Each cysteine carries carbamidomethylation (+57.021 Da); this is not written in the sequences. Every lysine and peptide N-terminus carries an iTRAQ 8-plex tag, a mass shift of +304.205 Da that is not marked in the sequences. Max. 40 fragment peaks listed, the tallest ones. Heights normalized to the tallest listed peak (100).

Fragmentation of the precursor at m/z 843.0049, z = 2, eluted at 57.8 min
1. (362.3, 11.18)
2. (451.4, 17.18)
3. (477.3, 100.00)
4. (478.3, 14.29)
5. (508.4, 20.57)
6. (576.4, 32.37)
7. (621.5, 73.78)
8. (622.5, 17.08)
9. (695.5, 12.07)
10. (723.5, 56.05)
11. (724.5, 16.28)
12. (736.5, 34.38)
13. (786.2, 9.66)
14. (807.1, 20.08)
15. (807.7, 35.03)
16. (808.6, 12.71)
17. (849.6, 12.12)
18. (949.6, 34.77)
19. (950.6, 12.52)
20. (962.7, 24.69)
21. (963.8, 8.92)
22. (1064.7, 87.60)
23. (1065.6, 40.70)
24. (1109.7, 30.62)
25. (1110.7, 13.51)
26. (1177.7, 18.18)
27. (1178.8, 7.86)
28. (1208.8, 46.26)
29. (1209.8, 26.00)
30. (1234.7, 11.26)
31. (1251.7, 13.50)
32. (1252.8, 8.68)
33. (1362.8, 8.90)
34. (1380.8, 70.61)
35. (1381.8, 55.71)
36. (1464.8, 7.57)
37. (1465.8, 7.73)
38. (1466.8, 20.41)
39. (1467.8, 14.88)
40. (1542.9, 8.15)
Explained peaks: 451.4 is y1, 508.4 is y2, 621.5 is y3, 736.5 is y4, 849.6 is y5, 962.7 is y6, 1109.7 is y7, 1208.8 is y8, 362.3 is b1, 477.3 is b2, 576.4 is b3, 723.5 is b4, 949.6 is b6, 1064.7 is b7, 1177.7 is b8, 1234.7 is b9, 695.5 is a4, 478.3 is b2+i, 622.5 is y3+i, 724.5 is b4+i, 950.6 is b6+i, 963.8 is y6+i, 1065.6 is b7+i, 1110.7 is y7+i, 1178.8 is b8+i, 1209.8 is y8+i
Candidates: {"GDVFLLDLGK": 0.99}
Elemental formula: C64[13C]14H129N17[15N]2O21 | Precursor error: -4.1 ppm | Cleavages seen: 9 of 9 | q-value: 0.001 | Observed mass: 1683.995 Da

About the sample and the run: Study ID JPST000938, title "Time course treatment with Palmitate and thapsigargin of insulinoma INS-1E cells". Sample from Rattus rattus. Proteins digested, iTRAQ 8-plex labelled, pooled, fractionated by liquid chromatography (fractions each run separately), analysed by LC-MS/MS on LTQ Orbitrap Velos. Experimental condition: material: INS-1E insulinoma cells; strain: INS-1E. Protein digestion was performed with trypsin. Note that the data were acquired on LTQ Orbitrap Velos with CID fragmentation. Expect fragment mass errors of up to 0.5 m/z.